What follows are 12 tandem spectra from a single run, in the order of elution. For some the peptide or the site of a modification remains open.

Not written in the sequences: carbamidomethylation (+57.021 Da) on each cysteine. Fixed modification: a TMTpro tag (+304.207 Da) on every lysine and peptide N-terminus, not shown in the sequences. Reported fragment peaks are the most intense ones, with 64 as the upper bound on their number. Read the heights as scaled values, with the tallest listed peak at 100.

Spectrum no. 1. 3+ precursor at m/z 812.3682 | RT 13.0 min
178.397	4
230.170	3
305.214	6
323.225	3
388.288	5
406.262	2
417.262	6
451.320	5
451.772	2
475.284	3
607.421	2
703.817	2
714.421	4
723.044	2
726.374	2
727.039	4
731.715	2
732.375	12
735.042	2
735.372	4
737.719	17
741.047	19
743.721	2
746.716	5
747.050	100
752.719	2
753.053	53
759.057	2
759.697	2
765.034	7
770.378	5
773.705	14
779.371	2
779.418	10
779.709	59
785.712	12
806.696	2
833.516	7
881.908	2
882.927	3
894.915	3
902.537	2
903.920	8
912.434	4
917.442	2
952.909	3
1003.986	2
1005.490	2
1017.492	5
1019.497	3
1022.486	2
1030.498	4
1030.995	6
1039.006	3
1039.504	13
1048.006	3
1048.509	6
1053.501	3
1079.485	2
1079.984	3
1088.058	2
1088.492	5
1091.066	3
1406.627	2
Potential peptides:
  TS[Phospho]CSGSGERES[Phospho]PERK	strong
  TSCS[Phospho]GSGERES[Phospho]PERK	very weak
Calculated monoisotopic mass: 2434.0846 Da
Protein: tRNA endonuclease ANKZF1 (ANKZF1, Q9H8Y5)
Position in protein: 46-60
Assignments, assuming the first: 451.32 [y1], 607.42 [y2], 833.52 [y4], 417.26 [y4++], 406.26 [b1], 902.54 [y5-H3PO4], 451.77 [y5-H3PO4++], 882.93 [y13-H3PO4++], 475.28 [b2-H3PO4], 779.37 [b5-H3PO4], 779.71 [precursor-H3PO4+++], 806.70 [precursor-NH3+++], 305.21 [cleaved tag]

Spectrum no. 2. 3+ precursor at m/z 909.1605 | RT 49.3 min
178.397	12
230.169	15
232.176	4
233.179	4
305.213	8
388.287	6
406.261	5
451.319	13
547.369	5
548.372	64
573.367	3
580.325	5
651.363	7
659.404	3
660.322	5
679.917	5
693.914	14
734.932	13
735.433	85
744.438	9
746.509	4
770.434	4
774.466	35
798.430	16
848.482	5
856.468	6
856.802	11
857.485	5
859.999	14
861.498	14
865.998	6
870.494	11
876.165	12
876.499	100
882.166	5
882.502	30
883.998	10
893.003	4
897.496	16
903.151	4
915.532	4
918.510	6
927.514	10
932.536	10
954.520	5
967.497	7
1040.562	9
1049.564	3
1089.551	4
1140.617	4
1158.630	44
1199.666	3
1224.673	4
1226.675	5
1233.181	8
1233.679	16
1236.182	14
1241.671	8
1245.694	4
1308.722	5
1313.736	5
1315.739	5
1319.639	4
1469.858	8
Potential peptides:
  TSSAFVGKT[Phospho]PEASPEPK	very strong
Calculated monoisotopic mass: 2724.4557 Da
Protein: 26S proteasome non-ATPase regulatory subunit 1 (PSMD1, Q99460)
Position in protein: 303-319
Assignments: 451.32 [y1], 548.37 [y2], 774.47 [y4], 861.50 [y5], 932.54 [y6], 1158.63 [y8], 406.26 [b1], 580.33 [b3], 651.36 [b4], 798.43 [b5], 897.50 [b6], 954.52 [b7], 693.91 [b8++], 1089.55 [b15++], 659.40 [y3-H2O], 1140.62 [y8-H2O], 1241.67 [y9-H3PO4], 866.00 [y11-H3PO4++], 915.53 [y12-H3PO4++], 1469.86 [b9-H3PO4], 735.43 [b9-H3PO4++], 848.48 [b11-H3PO4++], 884.00 [b12-H3PO4++], 927.51 [b13-H3PO4++], 967.50 [b13-H2O++], 1040.56 [b15-H3PO4++], 770.43 [a5], 876.50 [precursor-H3PO4+++], 903.15 [precursor-H2O+++], 305.21 [cleaved tag]

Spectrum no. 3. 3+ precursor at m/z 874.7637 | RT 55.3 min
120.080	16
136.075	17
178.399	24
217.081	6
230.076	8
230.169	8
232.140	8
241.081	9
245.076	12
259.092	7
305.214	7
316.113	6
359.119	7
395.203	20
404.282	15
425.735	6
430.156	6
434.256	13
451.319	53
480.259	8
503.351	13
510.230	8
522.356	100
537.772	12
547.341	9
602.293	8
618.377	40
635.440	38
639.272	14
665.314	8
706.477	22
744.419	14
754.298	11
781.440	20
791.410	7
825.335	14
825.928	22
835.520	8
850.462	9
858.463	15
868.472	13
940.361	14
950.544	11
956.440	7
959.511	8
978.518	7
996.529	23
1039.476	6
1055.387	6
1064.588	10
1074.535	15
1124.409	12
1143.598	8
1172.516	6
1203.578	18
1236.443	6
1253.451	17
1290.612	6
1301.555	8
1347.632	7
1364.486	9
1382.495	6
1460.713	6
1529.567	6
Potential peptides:
  ELS[Phospho]QNTDESGLNDEAIAK	very strong
Calculated monoisotopic mass: 2621.2719 Da
Protein: Replication factor C subunit 1 (RFC1, P35251)
Position in protein: 188-205
Assignments: 451.32 [y1], 522.36 [y2], 635.44 [y3], 706.48 [y4], 835.52 [y5], 950.54 [y6], 1064.59 [y7], 434.26 [b1], 547.34 [b2], 956.44 [b5], 1172.52 [b7], 1301.56 [b8], 744.42 [b4-H3PO4], 858.46 [b5-H3PO4], 959.51 [b6-H3PO4], 1039.48 [b6-H2O], 1074.54 [b7-H3PO4], 1203.58 [b8-H3PO4], 1290.61 [b9-H3PO4], 1347.63 [b10-H3PO4], 1460.71 [b11-H3PO4], 217.08 [internal TD], 230.08 [internal ND], 245.08 [internal DE], 316.11 [internal DEA], 359.12 [internal NDE], 430.16 [internal NDEA], 305.21 [cleaved tag]

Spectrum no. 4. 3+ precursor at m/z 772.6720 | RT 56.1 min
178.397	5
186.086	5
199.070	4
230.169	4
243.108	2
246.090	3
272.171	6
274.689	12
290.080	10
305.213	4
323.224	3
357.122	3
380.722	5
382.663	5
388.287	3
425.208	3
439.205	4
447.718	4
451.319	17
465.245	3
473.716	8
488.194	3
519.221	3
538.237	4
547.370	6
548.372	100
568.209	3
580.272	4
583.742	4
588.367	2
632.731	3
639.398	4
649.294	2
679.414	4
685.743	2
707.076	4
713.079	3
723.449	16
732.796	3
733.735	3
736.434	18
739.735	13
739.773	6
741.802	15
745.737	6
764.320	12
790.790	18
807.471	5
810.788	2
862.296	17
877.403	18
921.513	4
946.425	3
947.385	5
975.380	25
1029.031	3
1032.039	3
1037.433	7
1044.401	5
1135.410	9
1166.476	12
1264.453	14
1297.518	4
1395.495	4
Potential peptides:
  CDS[Phospho]DLCEMNAGMPK	very strong
Calculated monoisotopic mass: 2314.9953 Da
Protein: Ankyrin repeat domain-containing protein 12 (ANKRD12, Q6UB98)
Position in protein: 1648-1661
Assignments: 451.32 [y1], 548.37 [y2], 274.69 [y2++], 679.41 [y3], 736.43 [y4], 807.47 [y5], 921.51 [y6], 465.25 [b1], 580.27 [b2], 862.30 [b4], 975.38 [b5], 1135.41 [b6], 1264.45 [b7], 1395.50 [b8], 649.29 [b3-H3PO4], 764.32 [b4-H3PO4], 877.40 [b5-H3PO4], 1037.43 [b6-H3PO4], 1166.48 [b7-H3PO4], 1297.52 [b8-H3PO4], 947.39 [a5], 186.09 [internal NA], 243.11 [internal NAG], 246.09 [internal MN], 290.08 [internal CE], 305.21 [cleaved tag]

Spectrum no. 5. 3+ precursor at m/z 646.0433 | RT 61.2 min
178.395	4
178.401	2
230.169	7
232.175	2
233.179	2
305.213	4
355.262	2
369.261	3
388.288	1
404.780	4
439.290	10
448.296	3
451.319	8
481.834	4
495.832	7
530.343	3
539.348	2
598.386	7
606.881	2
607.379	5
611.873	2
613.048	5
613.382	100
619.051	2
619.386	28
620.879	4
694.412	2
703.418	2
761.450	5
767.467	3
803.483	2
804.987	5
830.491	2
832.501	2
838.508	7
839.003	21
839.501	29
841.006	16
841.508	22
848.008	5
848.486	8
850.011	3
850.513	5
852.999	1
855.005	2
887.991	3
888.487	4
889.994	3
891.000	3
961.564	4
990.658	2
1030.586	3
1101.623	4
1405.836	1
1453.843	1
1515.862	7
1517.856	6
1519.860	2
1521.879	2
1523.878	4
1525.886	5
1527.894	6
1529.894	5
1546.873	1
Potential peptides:
  KAS[Phospho]ISYFK	very strong
Calculated monoisotopic mass: 1935.1052 Da
Protein: SWI/SNF-related matrix-associated actin-dependent regulator of chromatin subfamily A containing DEAD/H box 1 (SMARCAD1, Q9H4L7)
Position in protein: 77-84
Assignments: 451.32 [y1], 598.39 [y2], 761.45 [y3], 848.49 [y4], 961.56 [y5], 369.26 [b1++], 404.78 [b2++], 1030.59 [y6-H3PO4], 1101.62 [y7-H3PO4], 439.29 [b3-H3PO4++], 990.66 [b4-H3PO4], 495.83 [b4-H3PO4++], 539.35 [b5-H3PO4++], 620.88 [b6-H3PO4++], 694.41 [b7-H3PO4++], 613.38 [precursor-H3PO4+++], 305.21 [cleaved tag]

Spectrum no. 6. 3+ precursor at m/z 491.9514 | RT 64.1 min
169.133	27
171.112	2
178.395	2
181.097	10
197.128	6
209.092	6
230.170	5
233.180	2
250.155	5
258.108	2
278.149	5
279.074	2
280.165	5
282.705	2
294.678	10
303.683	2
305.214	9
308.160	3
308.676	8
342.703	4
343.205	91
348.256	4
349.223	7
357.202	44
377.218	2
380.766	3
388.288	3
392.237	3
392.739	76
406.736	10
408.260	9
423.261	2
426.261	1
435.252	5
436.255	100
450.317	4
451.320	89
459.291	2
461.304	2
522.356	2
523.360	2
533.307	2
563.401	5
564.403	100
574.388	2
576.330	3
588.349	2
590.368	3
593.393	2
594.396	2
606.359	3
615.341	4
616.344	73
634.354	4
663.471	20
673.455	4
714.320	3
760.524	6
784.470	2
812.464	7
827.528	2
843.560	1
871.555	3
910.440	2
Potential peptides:
  MPT[Phospho]PVIK	very strong
Calculated monoisotopic mass: 1472.8323 Da
Protein: Fumarate hydratase, mitochondrial (FH, P07954)
Position in protein: 88-94
Assignments: 451.32 [y1], 564.40 [y2], 282.71 [y2++], 663.47 [y3], 760.52 [y4], 380.77 [y4++], 436.26 [b1], 533.31 [b2], 714.32 [b3], 910.44 [b5], 843.56 [y5-H3PO4], 616.34 [b3-H3PO4], 812.46 [b5-H3PO4], 408.26 [a1], 459.29 [precursor-H3PO4+++], 169.13 [internal PV-CO], 197.13 [internal PV], 279.07 [internal PT[Phospho]], 305.21 [cleaved tag]

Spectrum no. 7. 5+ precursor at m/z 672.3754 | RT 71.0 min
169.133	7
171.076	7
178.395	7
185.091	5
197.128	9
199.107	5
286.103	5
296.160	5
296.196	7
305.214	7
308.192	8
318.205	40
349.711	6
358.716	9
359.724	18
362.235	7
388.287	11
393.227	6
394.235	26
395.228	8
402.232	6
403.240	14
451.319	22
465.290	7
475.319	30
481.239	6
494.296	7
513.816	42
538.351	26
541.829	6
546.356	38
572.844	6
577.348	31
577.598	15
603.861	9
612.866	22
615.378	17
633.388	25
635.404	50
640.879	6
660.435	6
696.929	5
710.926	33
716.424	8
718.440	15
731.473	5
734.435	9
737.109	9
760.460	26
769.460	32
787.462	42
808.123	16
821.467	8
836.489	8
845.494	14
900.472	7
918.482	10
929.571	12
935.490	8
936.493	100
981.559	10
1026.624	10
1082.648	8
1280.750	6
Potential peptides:
  GIASTSDPPTANIKPTPVVST[Phospho]PSK	very strong
Calculated monoisotopic mass: 3356.8414 Da
Protein: Nucleoprotein TPR (TPR, P12270)
Position in protein: 1657-1680
Assignments: 451.32 [y1], 538.35 [y2], 635.40 [y3], 318.21 [y3++], 808.12 [y17+++], 362.24 [b1], 475.32 [b2], 546.36 [b3], 633.39 [b4], 734.44 [b5], 821.47 [b6], 936.49 [b7], 981.56 [b14++], 718.44 [y4-H3PO4], 359.72 [y4-H3PO4++], 403.24 [y5-H3PO4++], 615.38 [b4-H2O], 716.42 [b5-H2O], 918.48 [b7-H2O], 169.13 [internal PV-CO], 185.09 [internal PS], 197.13 [internal PV], 199.11 [internal PT], 296.16 [internal PPT], 296.20 [internal PVV], 395.23 [internal PTPV], 481.24 [internal PPTAN], 494.30 [internal PTPVV], 660.44 [internal NIK], 731.47 [internal ANIK], 929.57 [internal PTANIK], 305.21 [cleaved tag]

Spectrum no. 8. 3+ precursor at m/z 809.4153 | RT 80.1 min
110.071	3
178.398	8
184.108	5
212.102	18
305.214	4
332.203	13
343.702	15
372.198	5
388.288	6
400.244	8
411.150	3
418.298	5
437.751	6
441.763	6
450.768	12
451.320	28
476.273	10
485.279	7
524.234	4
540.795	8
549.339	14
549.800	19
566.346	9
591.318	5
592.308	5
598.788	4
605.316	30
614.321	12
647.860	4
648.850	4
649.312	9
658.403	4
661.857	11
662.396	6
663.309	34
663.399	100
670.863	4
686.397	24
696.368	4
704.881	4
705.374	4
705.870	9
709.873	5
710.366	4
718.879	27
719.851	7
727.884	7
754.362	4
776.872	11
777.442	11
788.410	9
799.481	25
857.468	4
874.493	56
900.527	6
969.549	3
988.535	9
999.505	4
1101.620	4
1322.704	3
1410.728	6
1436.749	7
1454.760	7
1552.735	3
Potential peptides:
  LMHLTS[Phospho]EELNPNPDK	very strong
Calculated monoisotopic mass: 2425.2210 Da
Protein: NudC domain-containing protein 1 (NUDCD1, Q96RS6)
Position in protein: 383-397
Assignments: 451.32 [y1], 566.35 [y2], 663.40 [y3], 332.20 [y3++], 777.44 [y4], 874.49 [y5], 437.75 [y5++], 988.54 [y6], 1101.62 [y7], 418.30 [b1], 549.34 [b2], 686.40 [b3], 343.70 [b3++], 799.48 [b4], 400.24 [b4++], 900.53 [b5], 450.77 [b5++], 598.79 [b7++], 663.31 [b8++], 719.85 [b9++], 1552.74 [b10], 776.87 [b10++], 857.47 [y5-NH3], 441.76 [b5-H2O++], 969.55 [b6-H3PO4], 485.28 [b6-H3PO4++], 549.80 [b7-H3PO4++], 614.32 [b8-H3PO4++], 670.86 [b9-H3PO4++], 1454.76 [b10-H3PO4], 727.88 [b10-H3PO4++], 658.40 [a3], 184.11 [internal NP-CO], 212.10 [internal NP], 110.07 [immonium H], 305.21 [cleaved tag]

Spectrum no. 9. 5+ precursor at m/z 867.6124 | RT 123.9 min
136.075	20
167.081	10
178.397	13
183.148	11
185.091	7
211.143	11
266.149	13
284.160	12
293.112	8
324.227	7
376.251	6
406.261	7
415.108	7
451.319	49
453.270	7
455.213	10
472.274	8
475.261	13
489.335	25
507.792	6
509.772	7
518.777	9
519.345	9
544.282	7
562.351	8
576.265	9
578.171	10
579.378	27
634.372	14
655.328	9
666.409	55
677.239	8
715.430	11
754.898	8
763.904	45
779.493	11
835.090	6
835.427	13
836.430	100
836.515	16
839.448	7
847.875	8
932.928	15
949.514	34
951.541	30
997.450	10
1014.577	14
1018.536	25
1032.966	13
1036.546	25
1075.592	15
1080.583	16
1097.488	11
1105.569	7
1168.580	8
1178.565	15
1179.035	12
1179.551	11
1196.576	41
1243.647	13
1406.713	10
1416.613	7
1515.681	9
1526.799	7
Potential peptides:
  TLDSDISCPLLES[Phospho]DLAYSDDDVPSVYENGLSQK	very weak
  TLDSDISCPLLESDLAYS[Phospho]DDDVPSVYENGLSQK	very weak
  TLDSDISCPLLESDLAYSDDDVPS[Phospho]VYENGLSQK	very weak
Protein: ATPase family AAA domain-containing protein 2 (ATAD2, Q6PL18)
Position in protein: 734-766
Assignments, assuming the first: 451.32 [y1], 579.38 [y2], 666.41 [y3], 779.49 [y4], 836.52 [y5], 406.26 [b1], 519.35 [b2], 634.37 [b3], 836.43 [b5], 949.51 [b6], 1036.55 [b7], 1196.58 [b8], 1406.71 [b10], 562.35 [y2-NH3], 754.90 [y11-NH3++], 1018.54 [b7-H2O], 1178.57 [b8-H2O], 1168.58 [a8], 167.08 [internal PS-H2O], 183.15 [internal PL-CO], 185.09 [internal PS], 211.14 [internal PL], 266.15 [internal VPS-H2O], 284.16 [internal VPS], 293.11 [internal YE], 324.23 [internal PLL], 453.27 [internal PLLE], 576.27 [internal PSVYE], 136.08 [immonium Y]

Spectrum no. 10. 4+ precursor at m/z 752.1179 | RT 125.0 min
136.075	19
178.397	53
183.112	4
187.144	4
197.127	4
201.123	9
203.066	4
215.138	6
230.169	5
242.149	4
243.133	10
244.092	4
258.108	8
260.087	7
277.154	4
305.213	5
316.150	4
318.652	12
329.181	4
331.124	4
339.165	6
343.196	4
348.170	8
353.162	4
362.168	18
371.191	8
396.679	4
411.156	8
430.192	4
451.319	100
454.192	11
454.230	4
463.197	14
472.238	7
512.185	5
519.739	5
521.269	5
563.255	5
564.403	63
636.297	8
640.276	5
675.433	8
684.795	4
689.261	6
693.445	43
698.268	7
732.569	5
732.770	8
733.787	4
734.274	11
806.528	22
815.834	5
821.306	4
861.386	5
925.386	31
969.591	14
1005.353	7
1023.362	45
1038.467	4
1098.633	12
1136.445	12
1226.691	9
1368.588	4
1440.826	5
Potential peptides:
  S[Phospho]M[Oxidation]DSSDLSDGAVTLQEYLELK	very strong
Calculated monoisotopic mass: 3004.4485 Da
Protein: ARF GTPase-activating protein GIT1 (GIT1, Q9Y2X7)
Position in protein: 410-430
Assignments: 451.32 [y1], 564.40 [y2], 693.45 [y3], 806.53 [y4], 969.59 [y5], 1098.63 [y6], 1226.69 [y7], 1440.83 [y9], 734.27 [b3], 821.31 [b4], 1023.36 [b6], 1136.45 [b7], 675.43 [y3-H2O], 521.27 [b2-H3PO4], 636.30 [b3-H3PO4], 925.39 [b6-H3PO4], 1005.35 [b6-H2O], 1038.47 [b7-H3PO4], 1368.59 [b11-H3PO4], 183.11 [internal LS-H2O], 187.14 [internal TL-CO], 197.13 [internal TL-H2O], 201.12 [internal LS], 203.07 [internal DS], 215.14 [internal TL], 242.15 [internal LQ], 243.13 [internal LE], 244.09 [internal DGA], 258.11 [internal QE], 260.09 [internal SDG], 277.15 [internal YL], 316.15 [internal SDL], 329.18 [internal GAVT], 331.12 [internal SDGA], 343.20 [internal TLQ], 371.19 [internal LQE], 472.24 [internal TLQE], 136.08 [immonium Y], 305.21 [cleaved tag]

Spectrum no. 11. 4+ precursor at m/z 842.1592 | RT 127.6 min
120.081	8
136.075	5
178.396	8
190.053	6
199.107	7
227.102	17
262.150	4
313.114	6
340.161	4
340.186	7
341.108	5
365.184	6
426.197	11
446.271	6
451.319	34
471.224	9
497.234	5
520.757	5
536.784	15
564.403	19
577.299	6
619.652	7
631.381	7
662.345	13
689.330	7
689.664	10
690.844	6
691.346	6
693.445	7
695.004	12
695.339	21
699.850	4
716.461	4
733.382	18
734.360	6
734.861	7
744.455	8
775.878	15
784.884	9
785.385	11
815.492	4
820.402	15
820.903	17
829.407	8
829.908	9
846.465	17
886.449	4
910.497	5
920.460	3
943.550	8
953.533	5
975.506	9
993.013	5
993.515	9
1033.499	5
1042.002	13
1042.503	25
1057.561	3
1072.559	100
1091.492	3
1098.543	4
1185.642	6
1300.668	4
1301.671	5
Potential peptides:
  TRS[Phospho]PDVIS[Phospho]SASTALSQDIPEIASEALSR	very weak
  TRS[Phospho]PDVISS[Phospho]ASTALSQDIPEIASEALSR	very weak
  TRS[Phospho]PDVISSAS[Phospho]TALSQDIPEIASEALSR	very weak
  T[Phospho]RSPDVIS[Phospho]SASTALSQDIPEIASEALSR	very weak
Protein: Enhancer of mRNA-decapping protein 4 (EDC4, Q6P2E9)
Position in protein: 727-754
Assignments, assuming the first: 262.15 [y2], 446.27 [y4], 662.35 [y6], 733.38 [y7], 846.47 [y8], 975.51 [y9], 1072.56 [y10], 536.78 [y10++], 1185.64 [y11], 1300.67 [y12], 365.18 [b3++], 471.22 [b5++], 520.76 [b6++], 577.30 [b7++], 631.38 [b3-H3PO4], 690.84 [b10-H3PO4++], 734.36 [b11-H3PO4++], 784.88 [b12-H3PO4++], 820.40 [b13-H3PO4++], 920.46 [b15-H3PO4++], 1042.00 [b17-H3PO4++], 1098.54 [b18-H3PO4++], 199.11 [internal PE-CO], 227.10 [internal PE], 340.19 [internal IPE], 691.35 [b10-H3PO4++ M+1], 734.86 [b11-H3PO4++ M+1], 785.39 [b12-H3PO4++ M+1], 820.90 [b13-H3PO4++ M+1], 1042.50 [b17-H3PO4++ M+1], 1301.67 [y12 M+1]

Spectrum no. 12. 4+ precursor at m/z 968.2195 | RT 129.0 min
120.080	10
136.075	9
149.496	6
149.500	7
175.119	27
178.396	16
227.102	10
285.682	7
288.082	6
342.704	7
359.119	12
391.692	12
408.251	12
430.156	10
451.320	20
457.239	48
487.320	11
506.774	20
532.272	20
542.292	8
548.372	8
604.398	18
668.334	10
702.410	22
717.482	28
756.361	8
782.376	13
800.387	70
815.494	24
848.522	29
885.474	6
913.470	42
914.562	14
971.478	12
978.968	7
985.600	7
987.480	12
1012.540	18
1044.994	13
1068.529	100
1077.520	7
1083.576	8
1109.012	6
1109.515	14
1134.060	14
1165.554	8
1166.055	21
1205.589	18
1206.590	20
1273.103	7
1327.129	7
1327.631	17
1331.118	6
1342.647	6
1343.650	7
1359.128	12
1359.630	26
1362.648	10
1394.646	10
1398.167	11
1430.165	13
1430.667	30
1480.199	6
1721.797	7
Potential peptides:
  S[Phospho]LTNLVAAGDDVLEDQEILM[Oxidation]HHPPQVDELDR	strong
Calculated monoisotopic mass: 3868.8515 Da
Protein: BTB/POZ domain-containing protein KCTD20 (KCTD20, Q7Z5Y7)
Position in protein: 374-404
Assignments: 175.12 [y1], 532.27 [y4], 971.48 [y8], 1068.53 [y9], 1205.59 [y10], 1342.65 [y11], 1109.01 [y18++], 1165.55 [y19++], 800.39 [b4], 913.47 [b5], 1012.54 [b6], 1083.58 [b7], 487.32 [b2-H3PO4], 668.33 [b3-H2O], 702.41 [b4-H3PO4], 782.38 [b4-H2O], 815.49 [b5-H3PO4], 914.56 [b6-H3PO4], 985.60 [b7-H3PO4], 885.47 [a5], 288.08 [internal GDD], 359.12 [internal AGDD], 1109.52 [y18++ M+1], 1166.06 [y19++ M+1], 1206.59 [y10 M+1], 1343.65 [y11 M+1]

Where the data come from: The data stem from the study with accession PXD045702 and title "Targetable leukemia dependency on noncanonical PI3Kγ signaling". Taxon: Homo sapiens. The study examines the dependency of acute leukemia cells on noncanonical PI3Kγ signaling, including PAK1 as a substrate, and the effects of the PI3Kγ inhibitor eganelisib. These runs are two injections of one TMTpro-18plex multiplexed phosphopeptide-enriched sample, so the conditions are mixed within each run. Conditions of this sample: extract: phosphopeptide enrichment (Fe-NTA). The protease here was trypsin. Measured on Orbitrap Fusion Lumos (HCD).